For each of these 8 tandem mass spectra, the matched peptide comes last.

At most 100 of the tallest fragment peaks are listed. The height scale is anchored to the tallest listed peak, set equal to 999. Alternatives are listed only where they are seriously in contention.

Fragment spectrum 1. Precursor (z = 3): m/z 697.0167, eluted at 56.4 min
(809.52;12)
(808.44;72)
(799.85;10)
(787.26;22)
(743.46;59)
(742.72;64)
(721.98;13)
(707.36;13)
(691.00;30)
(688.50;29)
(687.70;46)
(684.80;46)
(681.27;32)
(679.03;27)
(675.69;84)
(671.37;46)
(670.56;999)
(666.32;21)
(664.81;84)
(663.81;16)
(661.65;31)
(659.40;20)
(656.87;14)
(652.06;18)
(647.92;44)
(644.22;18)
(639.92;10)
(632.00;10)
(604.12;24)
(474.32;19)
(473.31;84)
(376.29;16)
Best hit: [TMT6plex]-DSPEEPSAENQAMPK[TMT6plex] isolated at M+1
Conf.: 0.85
Competing matches: other (confidence 0.15)
Molecular formula: C82[13C]8H144N20[15N]2O32S
What each peak is: 473.31 y2 | 474.32 y2+i | 675.69 y4 | 787.26 b5 | 808.44 b13²⁺

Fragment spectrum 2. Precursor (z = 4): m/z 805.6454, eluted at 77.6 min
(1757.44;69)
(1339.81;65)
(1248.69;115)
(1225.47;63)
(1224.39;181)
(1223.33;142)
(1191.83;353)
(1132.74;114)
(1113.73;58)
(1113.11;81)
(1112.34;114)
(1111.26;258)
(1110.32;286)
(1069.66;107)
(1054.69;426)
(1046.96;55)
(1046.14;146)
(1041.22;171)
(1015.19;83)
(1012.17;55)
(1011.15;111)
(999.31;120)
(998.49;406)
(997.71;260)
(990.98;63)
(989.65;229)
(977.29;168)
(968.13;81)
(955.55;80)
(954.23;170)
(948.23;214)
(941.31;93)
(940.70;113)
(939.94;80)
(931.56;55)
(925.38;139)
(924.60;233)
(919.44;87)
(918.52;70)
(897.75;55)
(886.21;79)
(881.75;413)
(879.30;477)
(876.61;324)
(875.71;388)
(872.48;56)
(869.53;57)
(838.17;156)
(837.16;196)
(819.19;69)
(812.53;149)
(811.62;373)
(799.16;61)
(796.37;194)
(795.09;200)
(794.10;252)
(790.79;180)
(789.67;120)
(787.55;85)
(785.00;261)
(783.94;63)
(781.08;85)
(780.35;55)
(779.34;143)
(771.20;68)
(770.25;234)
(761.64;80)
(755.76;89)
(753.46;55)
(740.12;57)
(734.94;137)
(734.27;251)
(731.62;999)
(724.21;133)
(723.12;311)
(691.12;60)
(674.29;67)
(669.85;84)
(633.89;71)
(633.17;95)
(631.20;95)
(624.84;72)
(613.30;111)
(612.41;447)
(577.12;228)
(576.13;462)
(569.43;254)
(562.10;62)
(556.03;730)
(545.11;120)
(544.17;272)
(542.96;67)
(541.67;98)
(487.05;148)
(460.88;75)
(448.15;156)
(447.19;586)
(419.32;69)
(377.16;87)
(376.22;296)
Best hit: [TMT6plex]-TNVSYC[Carbamidomethyl]GVLDEEC[Carbamidomethyl]PVQGSGVNFEAK[TMT6plex] isolated at M+2
Conf.: 0.99
Competing matches: none
Molecular formula: C132[13C]8H219N33[15N]2O47S2
What each peak is: 376.22 y1 | 377.16 y1+i | 419.32 y5²⁺ | 447.19 y2 | 448.15 y2+i | 544.17 b3 | 545.11 b3+i | 576.13 y3 | 577.12 y3+i | 612.41 b9²⁺ | 631.20 b4 | 633.17 y10²⁺ | 723.12 y4 | 724.21 y4+i | 731.62 y12²⁺ | 789.67 b12-H2O²⁺ | 794.10 b5 | 811.62 y13²⁺ | 819.19 y5-H2O | 837.16 y5 | 875.71 y14²⁺ | 879.30 b13²⁺ | 940.70 y15²⁺ | 954.23 b6 | 977.29 b15²⁺ | 997.71 y16²⁺ | 1011.15 b7 | 1012.17 b7+i | 1041.22 b16²⁺ | 1054.69 y17²⁺ | 1069.66 b17²⁺ | 1110.32 b8 | 1223.33 b9

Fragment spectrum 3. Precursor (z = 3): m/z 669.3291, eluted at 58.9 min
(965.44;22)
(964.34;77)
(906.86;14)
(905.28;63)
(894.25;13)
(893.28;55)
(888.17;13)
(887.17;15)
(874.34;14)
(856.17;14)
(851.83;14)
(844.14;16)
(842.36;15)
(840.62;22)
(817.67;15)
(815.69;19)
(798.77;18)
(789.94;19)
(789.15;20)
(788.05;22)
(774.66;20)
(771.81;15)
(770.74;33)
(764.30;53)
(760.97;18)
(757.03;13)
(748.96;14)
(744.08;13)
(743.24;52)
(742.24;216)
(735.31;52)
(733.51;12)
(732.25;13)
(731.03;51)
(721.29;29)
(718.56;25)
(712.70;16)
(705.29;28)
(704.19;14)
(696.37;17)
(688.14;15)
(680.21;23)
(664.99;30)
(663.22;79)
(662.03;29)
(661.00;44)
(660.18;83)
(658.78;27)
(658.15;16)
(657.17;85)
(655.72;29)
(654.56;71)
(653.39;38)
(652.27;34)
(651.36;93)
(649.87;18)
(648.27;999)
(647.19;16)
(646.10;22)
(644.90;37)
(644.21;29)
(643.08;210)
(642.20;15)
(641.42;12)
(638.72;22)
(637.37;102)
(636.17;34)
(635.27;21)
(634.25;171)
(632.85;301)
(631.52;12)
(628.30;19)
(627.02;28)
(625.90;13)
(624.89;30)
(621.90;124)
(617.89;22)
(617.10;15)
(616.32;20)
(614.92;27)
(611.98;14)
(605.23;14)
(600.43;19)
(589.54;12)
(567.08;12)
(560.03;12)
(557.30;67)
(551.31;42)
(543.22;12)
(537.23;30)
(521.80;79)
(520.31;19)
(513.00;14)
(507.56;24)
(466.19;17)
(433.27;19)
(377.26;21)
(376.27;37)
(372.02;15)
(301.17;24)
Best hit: [TMT6plex]-PNWDYHAEVQAFGSR
Conf.: 0.99
Competing matches: none
Molecular formula: C88[13C]4H129N24[15N]O26
What each peak is: 537.23 y5 | 551.31 y10²⁺ | 557.30 b7²⁺ | 621.90 b8²⁺ | 632.85 y11²⁺ | 648.27 y6-NH3 | 735.31 b10²⁺ | 742.24 b4 | 743.24 b4+i | 764.30 y7 | 770.74 b11²⁺ | 893.28 y8 | 894.25 y8+i | 905.28 b5 | 964.34 y9 | 965.44 y9+i

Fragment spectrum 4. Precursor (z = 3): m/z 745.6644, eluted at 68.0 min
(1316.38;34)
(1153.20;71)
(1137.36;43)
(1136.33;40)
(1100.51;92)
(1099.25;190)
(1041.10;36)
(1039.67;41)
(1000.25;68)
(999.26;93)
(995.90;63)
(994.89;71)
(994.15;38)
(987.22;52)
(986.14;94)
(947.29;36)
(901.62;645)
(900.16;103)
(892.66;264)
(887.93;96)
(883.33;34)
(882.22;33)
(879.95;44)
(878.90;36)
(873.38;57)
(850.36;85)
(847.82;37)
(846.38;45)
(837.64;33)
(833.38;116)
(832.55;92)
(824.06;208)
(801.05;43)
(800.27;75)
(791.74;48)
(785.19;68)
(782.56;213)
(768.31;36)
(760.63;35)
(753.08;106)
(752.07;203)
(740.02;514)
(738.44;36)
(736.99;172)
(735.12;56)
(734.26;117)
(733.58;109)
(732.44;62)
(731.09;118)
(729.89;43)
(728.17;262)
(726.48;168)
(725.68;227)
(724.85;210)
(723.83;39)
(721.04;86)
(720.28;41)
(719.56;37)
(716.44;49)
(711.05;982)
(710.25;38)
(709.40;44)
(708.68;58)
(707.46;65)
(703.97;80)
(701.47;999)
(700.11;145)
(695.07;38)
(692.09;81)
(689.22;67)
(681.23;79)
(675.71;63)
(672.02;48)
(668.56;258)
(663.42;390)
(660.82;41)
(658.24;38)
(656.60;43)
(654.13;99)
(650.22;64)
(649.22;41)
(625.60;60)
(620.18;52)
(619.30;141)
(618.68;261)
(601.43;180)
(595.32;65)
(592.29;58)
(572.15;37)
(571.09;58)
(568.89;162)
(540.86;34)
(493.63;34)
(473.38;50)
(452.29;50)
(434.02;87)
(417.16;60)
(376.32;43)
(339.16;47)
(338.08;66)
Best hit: [TMT6plex]-SC[Carbamidomethyl]C[Carbamidomethyl]DYALHVDITHWND
Conf.: 0.99
Competing matches: none
Molecular formula: C93[13C]4H140N25[15N]O31S2
What each peak is: 434.02 y3 | 568.89 y9²⁺ | 571.09 y4 | 601.43 b13³⁺ | 618.68 b8²⁺ | 660.82 y11²⁺ | 663.42 b14³⁺ | 668.56 b9²⁺ | 701.47 b15³⁺ | 725.68 b10²⁺ | 733.58 y12-H2O²⁺ | 734.26 b4-H2O | 735.12 b4-H2O+i | 740.02 precursor-H2O³⁺ | 782.56 b11²⁺ | 824.06 b12-H2O²⁺ | 833.38 b12²⁺ | 879.95 y14²⁺ | 892.66 b13-H2O²⁺ | 900.16 y7 | 901.62 b13²⁺ | 999.26 y8 | 1000.25 y8+i

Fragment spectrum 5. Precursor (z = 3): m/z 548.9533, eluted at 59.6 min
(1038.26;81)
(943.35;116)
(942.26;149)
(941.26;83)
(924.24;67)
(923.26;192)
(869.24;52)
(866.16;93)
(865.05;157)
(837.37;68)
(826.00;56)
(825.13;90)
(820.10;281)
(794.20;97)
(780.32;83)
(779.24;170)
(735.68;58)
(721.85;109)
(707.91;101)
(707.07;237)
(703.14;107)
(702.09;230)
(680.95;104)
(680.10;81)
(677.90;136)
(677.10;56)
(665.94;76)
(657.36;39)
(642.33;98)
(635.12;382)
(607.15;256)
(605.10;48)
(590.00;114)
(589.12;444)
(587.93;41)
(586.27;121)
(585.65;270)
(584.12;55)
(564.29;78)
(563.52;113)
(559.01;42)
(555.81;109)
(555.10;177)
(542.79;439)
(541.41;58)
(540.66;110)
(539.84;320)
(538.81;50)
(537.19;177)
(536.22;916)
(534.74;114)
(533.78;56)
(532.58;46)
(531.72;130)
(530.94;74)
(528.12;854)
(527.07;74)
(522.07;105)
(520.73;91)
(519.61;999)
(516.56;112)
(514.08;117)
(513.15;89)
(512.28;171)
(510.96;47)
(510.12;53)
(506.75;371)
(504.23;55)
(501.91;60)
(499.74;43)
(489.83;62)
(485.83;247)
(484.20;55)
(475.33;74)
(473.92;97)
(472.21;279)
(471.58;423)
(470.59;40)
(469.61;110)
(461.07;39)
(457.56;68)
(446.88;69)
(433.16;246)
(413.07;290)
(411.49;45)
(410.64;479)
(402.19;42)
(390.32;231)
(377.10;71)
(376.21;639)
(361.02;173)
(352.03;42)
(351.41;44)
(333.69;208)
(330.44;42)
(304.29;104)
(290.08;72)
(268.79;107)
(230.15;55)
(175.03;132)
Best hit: [TMT6plex]-SEGGFIW[Dioxidation]AC[Carbamidomethyl]K[TMT6plex]
Conf.: 0.90
Competing matches: none
Molecular formula: C68[13C]8H115N15[15N]2O21S
What each peak is: 376.21 y1 | 377.10 y1+i | 410.64 b6²⁺ | 413.07 y4²⁺ | 469.61 y5²⁺ | 519.61 b7²⁺ | 536.22 y2 | 537.19 y2+i | 542.79 precursor-H2O³⁺ | 555.10 b8²⁺ | 589.12 y3-H2O | 590.00 y3-H2O+i | 607.15 y3 | 635.12 b9²⁺ | 707.07 b5 | 707.91 b5+i | 820.10 b6 | 825.13 y4 | 826.00 y4+i | 1038.26 b7

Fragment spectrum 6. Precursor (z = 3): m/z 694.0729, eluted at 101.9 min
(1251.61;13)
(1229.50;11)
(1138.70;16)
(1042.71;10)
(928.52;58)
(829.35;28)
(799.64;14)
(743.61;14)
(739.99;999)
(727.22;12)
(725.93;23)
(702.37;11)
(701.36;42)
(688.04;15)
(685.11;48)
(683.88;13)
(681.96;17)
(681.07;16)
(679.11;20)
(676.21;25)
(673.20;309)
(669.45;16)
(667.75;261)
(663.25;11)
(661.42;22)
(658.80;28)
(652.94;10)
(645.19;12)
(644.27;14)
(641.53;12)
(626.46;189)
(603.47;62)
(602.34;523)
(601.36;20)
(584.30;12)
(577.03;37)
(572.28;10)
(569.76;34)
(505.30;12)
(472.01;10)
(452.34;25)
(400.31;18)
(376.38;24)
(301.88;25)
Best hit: [TMT6plex]-GLPSSQEPLLQVPEK[TMT6plex]
Conf.: 0.99
Competing matches: none
Molecular formula: C88[13C]8H160N20[15N]2O28
What each peak is: 301.88 y3²⁺ | 376.38 y1 | 569.76 b9²⁺ | 577.03 y8²⁺ | 602.34 y3 | 603.47 y3+i | 626.46 b10²⁺ | 701.36 y4 | 702.37 y4+i | 739.99 b12²⁺ | 829.35 y5 | 928.52 b7 | 1138.70 b9

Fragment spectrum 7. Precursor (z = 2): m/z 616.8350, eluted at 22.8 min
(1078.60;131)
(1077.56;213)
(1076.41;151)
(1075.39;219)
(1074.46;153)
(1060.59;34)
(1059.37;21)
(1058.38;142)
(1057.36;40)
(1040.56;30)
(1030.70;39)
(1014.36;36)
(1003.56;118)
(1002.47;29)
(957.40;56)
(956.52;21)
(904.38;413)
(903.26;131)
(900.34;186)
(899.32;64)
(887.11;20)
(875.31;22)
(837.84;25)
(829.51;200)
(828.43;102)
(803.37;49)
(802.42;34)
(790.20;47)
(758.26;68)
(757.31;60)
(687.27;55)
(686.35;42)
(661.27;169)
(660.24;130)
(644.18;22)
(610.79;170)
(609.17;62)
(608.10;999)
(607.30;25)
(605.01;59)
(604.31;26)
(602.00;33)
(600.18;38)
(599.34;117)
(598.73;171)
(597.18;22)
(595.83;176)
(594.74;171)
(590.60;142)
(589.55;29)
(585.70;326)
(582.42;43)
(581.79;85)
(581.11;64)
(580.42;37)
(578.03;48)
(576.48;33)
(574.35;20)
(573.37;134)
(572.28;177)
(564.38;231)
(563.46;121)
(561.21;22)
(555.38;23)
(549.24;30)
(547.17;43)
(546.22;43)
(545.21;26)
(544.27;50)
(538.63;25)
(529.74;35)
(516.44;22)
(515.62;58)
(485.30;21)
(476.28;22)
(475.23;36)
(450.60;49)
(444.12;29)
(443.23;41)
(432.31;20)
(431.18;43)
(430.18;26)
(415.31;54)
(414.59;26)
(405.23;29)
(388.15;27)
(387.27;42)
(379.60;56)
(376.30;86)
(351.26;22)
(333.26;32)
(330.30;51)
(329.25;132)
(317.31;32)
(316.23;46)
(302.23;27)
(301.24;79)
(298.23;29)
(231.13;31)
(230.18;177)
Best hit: [TMT6plex]-VNENAAAGTR isolated at M+1
Conf.: 0.95
Competing matches: none
Molecular formula: C47[13C]4H87N16[15N]O18
What each peak is: 301.24 a1 | 329.25 b1 | 333.26 y3 | 415.31 a2 | 443.23 b2 | 475.23 y5 | 544.27 a3 | 546.22 y6 | 555.38 b3-NH3 | 572.28 b3 | 608.10 precursor-NH3²⁺ | 660.24 y7 | 686.35 b4 | 757.31 b5 | 828.43 b6 | 899.32 b7 | 903.26 y9 | 956.52 b8 | 1040.56 b9-NH3 | 1057.36 b9

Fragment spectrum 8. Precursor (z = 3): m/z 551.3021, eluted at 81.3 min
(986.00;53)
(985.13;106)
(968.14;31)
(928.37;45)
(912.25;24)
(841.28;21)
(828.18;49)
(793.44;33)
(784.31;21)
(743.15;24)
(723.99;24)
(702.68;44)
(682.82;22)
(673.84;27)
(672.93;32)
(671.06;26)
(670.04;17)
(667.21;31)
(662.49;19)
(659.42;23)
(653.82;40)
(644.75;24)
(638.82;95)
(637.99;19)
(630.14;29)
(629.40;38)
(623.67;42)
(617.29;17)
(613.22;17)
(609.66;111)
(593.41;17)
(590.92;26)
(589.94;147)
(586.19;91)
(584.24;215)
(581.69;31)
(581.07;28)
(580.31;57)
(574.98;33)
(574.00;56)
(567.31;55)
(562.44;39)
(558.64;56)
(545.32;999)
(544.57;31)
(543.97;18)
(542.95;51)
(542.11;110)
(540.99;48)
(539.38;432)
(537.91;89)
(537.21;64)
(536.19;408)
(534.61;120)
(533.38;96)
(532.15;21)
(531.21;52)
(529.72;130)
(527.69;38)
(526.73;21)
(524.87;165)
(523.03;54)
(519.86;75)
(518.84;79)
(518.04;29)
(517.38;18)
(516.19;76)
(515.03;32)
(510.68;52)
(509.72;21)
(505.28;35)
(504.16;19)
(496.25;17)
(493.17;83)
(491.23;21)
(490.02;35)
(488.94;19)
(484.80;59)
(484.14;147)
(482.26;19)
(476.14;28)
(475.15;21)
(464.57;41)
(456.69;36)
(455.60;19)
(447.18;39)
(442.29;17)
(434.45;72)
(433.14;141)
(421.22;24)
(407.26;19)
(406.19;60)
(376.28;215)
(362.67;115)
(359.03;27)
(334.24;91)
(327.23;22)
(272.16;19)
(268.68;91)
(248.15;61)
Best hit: [TMT6plex]-LVIDNGSGMC[Carbamidomethyl]K[TMT6plex]
Conf.: 0.99
Competing matches: none
Molecular formula: C64[13C]8H124N16[15N]2O21S2
What each peak is: 268.68 y2²⁺ | 334.24 y3²⁺ | 362.67 y4²⁺ | 376.28 y1 | 484.14 b8-H2O²⁺ | 493.17 b8²⁺ | 536.19 y2 | 537.21 y2+i | 545.32 precursor-H2O³⁺ | 638.82 b10²⁺ | 667.21 y3 | 784.31 b5 | 928.37 b7

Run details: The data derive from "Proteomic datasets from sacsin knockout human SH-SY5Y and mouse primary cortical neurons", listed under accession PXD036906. The sample originates from Mus musculus. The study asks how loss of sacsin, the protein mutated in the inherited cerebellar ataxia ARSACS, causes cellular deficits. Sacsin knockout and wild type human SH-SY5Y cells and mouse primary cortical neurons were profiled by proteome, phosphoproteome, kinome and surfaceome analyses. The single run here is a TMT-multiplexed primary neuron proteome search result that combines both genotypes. Enzymatic digestion was performed using trypsin. The technique used to fragment the peptides was CID. Low-resolution MS/MS; allow 0.5 m/z on fragment masses.